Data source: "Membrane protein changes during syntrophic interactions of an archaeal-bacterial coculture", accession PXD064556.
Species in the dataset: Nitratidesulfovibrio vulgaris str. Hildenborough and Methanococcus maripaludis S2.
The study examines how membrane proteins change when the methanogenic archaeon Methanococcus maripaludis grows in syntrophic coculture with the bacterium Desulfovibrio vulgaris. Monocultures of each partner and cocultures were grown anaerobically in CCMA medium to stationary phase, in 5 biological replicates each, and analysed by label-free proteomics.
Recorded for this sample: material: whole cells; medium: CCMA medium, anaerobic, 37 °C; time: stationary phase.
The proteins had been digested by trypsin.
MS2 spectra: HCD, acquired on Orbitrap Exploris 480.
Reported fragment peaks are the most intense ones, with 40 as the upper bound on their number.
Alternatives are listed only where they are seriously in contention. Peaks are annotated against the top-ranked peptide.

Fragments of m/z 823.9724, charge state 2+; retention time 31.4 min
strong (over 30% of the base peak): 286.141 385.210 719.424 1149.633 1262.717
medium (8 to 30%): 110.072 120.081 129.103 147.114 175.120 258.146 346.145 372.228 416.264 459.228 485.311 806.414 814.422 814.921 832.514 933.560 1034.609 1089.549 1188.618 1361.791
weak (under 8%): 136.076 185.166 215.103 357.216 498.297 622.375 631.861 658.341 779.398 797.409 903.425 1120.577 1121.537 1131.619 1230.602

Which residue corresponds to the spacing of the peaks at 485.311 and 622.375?
Peak-to-peak difference 137.064; matches histidine (H), residue mass 137.059.

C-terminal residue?
K, that is, lysine.

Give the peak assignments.
286.141 [b3]; 719.424 [y7]; 1149.633 [y11]; 1262.717 [y12]; 385.210 [b4]; 1034.609 [y10]; 129.103 [y1-H2O]; 933.560 [y9]; 110.072 [imm H]; 258.146 [a3]; 372.228 [y4]; 832.514 [y8]; 485.311 [y5]; 1361.791 [y13]; 147.114 [y1]; 357.216 [a4]; 631.861 [y12++]; 1131.619 [y11-H2O]; 498.297 [b5]; 797.409 [b8-H2O]; 622.375 [y6]

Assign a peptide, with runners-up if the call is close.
{"DGLVIDTTIPHLGPAK": "probable, 90%"}